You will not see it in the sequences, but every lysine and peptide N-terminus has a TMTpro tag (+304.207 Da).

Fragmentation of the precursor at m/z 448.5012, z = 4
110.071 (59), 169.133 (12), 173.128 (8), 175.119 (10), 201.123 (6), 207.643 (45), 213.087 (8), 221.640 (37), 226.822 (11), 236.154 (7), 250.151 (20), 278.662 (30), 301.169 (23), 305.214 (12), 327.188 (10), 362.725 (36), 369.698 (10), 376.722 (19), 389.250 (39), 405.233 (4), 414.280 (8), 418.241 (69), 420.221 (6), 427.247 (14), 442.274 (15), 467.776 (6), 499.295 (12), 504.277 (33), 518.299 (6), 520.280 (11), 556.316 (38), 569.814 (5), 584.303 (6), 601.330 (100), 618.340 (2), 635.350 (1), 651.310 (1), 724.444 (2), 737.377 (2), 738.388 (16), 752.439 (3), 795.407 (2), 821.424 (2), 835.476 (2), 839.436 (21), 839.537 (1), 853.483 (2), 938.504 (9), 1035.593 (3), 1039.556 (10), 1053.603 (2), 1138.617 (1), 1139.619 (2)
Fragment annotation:
110.071 immonium H
173.128 internal-VT-CO
175.119 y1
201.123 internal-VT
213.087 internal-PD
221.640 b1++
250.151 b2++
278.662 b3++
301.169 y5++
305.214 whole tag
327.188 b4++
369.698 y6++
376.722 b5++
389.250 y3
414.280 a1
418.241 b6-H2O++
420.221 y7++
427.247 b6++
442.274 b1
467.776 b7-H2O++
499.295 b2
504.277 y4
518.299 b8-H2O++
520.280 y9++
556.316 b3
569.814 y10++
584.303 y5-NH3
601.330 y5
618.340 y11++
635.350 internal-PVTVTH
724.444 a5
738.388 y6
752.439 b5
821.424 y7-H2O
835.476 b6-H2O
839.436 y7
853.483 b6
938.504 y8
1035.593 b8-H2O
1039.556 y9
1053.603 b8
1138.617 y10
1139.619 y10 isotope
Top hit: HGGPVTVTHPDITR 0.99
Modified residues: only the fixed ones
Chemical formula: C72[13C]7H128N22[15N]2O23
Monoisotopic mass: 1789.9760 Da
Precursor error: -0.2 ppm
Intensity explained: 85%
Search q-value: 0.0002
Taxon: Bdellovibrio bacteriovorus
Neutral mass: 1789.976 Da

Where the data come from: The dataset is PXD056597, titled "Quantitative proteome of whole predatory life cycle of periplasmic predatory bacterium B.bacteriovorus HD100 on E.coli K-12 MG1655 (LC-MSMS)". Sample source (organism): Bdellovibrio bacteriovorus HD100. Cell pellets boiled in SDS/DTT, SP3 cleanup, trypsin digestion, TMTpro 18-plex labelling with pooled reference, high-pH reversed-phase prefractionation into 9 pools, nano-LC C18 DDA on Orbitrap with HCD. Experimental condition: strain: HD100 and K-12 MG1655; material: cell pellet; genotype: wild type; medium: Ca/HEPES buffer. Enzymatic digestion was performed using trypsin. Analysis was carried out on Orbitrap Fusion Lumos.